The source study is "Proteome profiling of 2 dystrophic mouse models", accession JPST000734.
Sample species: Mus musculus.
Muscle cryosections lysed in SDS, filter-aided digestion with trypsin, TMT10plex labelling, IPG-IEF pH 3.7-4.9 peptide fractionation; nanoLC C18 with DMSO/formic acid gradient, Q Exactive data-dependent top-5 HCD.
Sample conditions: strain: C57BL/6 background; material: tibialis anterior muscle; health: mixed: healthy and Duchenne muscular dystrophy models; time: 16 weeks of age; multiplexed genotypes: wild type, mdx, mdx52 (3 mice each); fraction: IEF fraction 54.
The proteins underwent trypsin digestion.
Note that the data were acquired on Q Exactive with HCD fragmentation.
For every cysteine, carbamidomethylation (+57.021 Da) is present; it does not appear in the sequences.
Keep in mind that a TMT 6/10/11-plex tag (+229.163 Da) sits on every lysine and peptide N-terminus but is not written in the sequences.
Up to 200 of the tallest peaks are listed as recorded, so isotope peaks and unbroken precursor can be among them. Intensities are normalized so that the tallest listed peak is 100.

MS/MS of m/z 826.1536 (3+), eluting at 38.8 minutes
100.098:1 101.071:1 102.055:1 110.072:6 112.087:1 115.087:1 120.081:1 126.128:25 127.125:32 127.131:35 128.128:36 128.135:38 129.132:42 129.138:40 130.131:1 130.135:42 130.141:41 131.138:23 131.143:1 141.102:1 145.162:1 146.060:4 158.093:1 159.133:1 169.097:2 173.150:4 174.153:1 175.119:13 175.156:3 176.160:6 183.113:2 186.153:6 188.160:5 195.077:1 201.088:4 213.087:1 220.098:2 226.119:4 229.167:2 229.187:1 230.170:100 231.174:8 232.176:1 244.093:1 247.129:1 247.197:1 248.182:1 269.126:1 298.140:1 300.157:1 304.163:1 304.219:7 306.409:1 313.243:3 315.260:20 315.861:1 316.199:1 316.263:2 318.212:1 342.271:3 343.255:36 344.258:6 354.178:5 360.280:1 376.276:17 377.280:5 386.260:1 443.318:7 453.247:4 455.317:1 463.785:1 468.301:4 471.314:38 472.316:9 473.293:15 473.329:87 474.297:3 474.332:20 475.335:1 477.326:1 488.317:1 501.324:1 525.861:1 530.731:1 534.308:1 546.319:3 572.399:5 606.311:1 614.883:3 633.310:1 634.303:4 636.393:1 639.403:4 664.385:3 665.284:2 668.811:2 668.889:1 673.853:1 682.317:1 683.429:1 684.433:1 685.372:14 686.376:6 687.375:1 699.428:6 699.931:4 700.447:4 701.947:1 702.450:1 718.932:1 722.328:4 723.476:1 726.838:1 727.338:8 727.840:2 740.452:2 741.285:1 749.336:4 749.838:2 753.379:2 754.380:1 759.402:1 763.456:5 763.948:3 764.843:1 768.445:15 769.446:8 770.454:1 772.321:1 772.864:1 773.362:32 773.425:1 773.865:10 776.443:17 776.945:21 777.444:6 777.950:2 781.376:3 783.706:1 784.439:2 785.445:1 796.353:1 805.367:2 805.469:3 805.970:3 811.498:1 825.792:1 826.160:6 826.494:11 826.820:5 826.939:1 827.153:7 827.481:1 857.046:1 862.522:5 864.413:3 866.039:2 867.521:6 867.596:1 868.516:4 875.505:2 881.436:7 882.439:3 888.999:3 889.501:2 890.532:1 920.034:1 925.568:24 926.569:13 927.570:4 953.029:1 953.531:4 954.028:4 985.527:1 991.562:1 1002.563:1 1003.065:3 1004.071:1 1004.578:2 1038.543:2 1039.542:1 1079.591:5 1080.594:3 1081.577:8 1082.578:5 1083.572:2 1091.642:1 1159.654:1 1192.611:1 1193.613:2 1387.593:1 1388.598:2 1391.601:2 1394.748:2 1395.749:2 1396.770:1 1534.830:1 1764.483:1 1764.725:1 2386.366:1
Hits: {"IQPAEVPDKDPQQVPK": 0.99}
Modifications: only the fixed ones; Theoretical neutral mass: 2475.4306 Da; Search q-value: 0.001; Protein: Sorting nexin-19 (Snx19, Q6P4T1); Residues: 782-797; Species: Mus musculus
Identified fragments: 376.276 y1 | 473.329 y2 | 572.399 y3 | 925.568 y6 | 699.428 y8^2 | 805.469 y10^2 | 343.255 b1 | 471.314 b2 | 639.403 b4 | 768.445 b5 | 867.521 b6 | 1079.591 b8 | 718.932 b9^2 | 776.443 b10^2 | 888.999 b12^2 | 953.029 b13^2 | 1002.563 b14^2 | 455.317 y2-H2O | 683.429 y4-NH3 | 315.260 a1 | 443.318 a2 | 740.452 a5 | 141.102 int. PA-CO | 169.097 int. PA | 201.088 int. AE | 213.087 int. PD | 226.119 int. QP | 298.140 int. PAE | 300.157 int. AEV | 354.178 int. PQQ | 453.247 int. PQQV | 473.293 int. DK | 685.372 int. PDKD | 101.071 Imm-Q | 102.055 Imm-E | 230.170 intact tag | 126.128 tag reporter | 127.125 tag reporter | 127.131 tag reporter | 128.128 tag reporter | 128.135 tag reporter | 129.132 tag reporter | 129.138 tag reporter | 130.131 tag reporter | 130.135 tag reporter | 130.141 tag reporter | 131.138 tag reporter | 131.143 tag reporter | 231.174 intact tag iso1 | 232.176 intact tag iso2 | 316.263 a1 iso1 | 344.258 b1 iso1 | 377.280 y1 iso1 | 472.316 b2 iso1 | 474.297 int. DK iso1 | 474.332 y2 iso1 | 475.335 y2 iso2 | 684.433 y4-NH3 iso1 | 686.376 int. PDKD iso1 | 687.375 int. PDKD iso2 | 699.931 y8^2 iso1 | 769.446 b5 iso1 | 770.454 b5 iso2 | 776.945 b10^2 iso1 | 777.444 b10^2 iso2 | 777.950 b10^2 iso3 | 805.970 y10^2 iso1 | 868.516 b6 iso1 | 889.501 b12^2 iso1 | 926.569 y6 iso1 | 927.570 y6 iso2 | 1080.594 b8 iso1